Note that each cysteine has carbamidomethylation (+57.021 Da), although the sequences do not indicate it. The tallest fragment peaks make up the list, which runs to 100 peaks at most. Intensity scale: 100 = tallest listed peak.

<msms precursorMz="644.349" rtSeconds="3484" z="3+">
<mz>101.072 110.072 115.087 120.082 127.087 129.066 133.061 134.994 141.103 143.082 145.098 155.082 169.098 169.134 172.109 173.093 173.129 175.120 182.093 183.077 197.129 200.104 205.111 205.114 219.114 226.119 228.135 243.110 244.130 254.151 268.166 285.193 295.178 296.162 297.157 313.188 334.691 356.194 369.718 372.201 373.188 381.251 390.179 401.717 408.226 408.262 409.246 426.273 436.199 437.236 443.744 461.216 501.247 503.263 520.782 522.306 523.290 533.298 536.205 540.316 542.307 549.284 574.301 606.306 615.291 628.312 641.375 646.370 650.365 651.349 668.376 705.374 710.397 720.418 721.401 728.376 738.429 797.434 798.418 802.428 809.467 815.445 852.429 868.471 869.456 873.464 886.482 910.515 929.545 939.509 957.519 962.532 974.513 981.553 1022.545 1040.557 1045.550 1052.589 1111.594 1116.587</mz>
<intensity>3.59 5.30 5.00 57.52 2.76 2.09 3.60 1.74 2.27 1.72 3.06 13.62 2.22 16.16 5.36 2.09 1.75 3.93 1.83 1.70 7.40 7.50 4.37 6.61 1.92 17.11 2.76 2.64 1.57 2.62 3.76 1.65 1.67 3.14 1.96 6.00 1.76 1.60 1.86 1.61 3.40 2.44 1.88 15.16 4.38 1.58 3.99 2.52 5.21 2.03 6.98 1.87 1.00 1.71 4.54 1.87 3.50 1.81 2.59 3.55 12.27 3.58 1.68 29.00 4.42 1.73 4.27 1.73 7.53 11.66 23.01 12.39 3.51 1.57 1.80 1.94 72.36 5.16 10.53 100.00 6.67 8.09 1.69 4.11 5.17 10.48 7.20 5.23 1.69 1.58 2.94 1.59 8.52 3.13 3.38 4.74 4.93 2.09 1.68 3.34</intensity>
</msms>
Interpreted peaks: 175.12 [y1] | 436.20 [y3] | 549.28 [y4] | 606.31 [y5] | 705.37 [y6] | 802.43 [y7] | 401.72 [y7^2+] | 873.46 [y8] | 437.24 [y8^2+] | 974.51 [y9] | 1045.55 [y10] | 1116.59 [y11] | 200.10 [b2] | 313.19 [b3] | 426.27 [b4] | 540.32 [b5] | 668.38 [b6] | 815.45 [b7] | 886.48 [b8] | 957.52 [b9] | 372.20 [y3-CH4SO] | 542.31 [y5-CH4SO] | 641.38 [y6-CH4SO] | 738.43 [y7-CH4SO] | 369.72 [y7-CH4SO^2+] | 809.47 [y8-CH4SO] | 910.52 [y9-CH4SO] | 981.55 [y10-CH4SO] | 1052.59 [y11-CH4SO] | 182.09 [b2-H2O] | 183.08 [b2-NH3] | 295.18 [b3-H2O] | 296.16 [b3-NH3] | 408.26 [b4-H2O] | 409.25 [b4-NH3] | 522.31 [b5-H2O] | 523.29 [b5-NH3] | 650.37 [b6-H2O] | 651.35 [b6-NH3] | 797.43 [b7-H2O] | 798.42 [b7-NH3] | 868.47 [b8-H2O] | 869.46 [b8-NH3] | 939.51 [b9-H2O] | 1040.56 [b10-H2O] | 1111.59 [b11-H2O] | 101.07 [a1] | 172.11 [a2] | 285.19 [a3] | 115.09 [int(AA-CO)] | 141.10 [int(AP-CO)] | 143.08 [int(AA)] | 145.10 [int(AT-CO)] | 155.08 [int(AT-H2O)] | 169.10 [int(AP)] | 169.13 [int(PV-CO)] | 173.09 [int(AT)] | 197.13 [int(PV)] | 219.11 [int(FA)] | 226.12 [int(AAT-H2O)] | 228.14 [int(LN)] | 243.11 [int(NQ)] | 244.13 [int(AAT)] | 254.15 [int(PVG)] | 268.17 [int(APV)] | 356.19 [int(LNQ)] | 390.18 [int(NQF)] | 461.22 [int(NQFA)] | 503.26 [int(LNQF)] | 628.31 [int(PVGINM[+15.9949])] | 120.08 [F immonium]
Best match: QAILNQFAATAPVGINM[+15.9949]R
Certainty: 99%
Alternative assignments: none found
PTMs: oxidation on M17 | Formula: C84H139N25O25S | Intensity explained: 88% | Cleavages seen: 15 of 17 | Measured neutral mass: 1930.025 Da | Residues the ladder does not order: Q1-A2, N16-M17

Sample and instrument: Sample origin: Homo sapiens. Sample conditions: strain: U2OS; material: cells; method: Q Exactive HF; fraction: F4. Proteins were cut into peptides with trypsin. How were the ions fragmented? By HCD.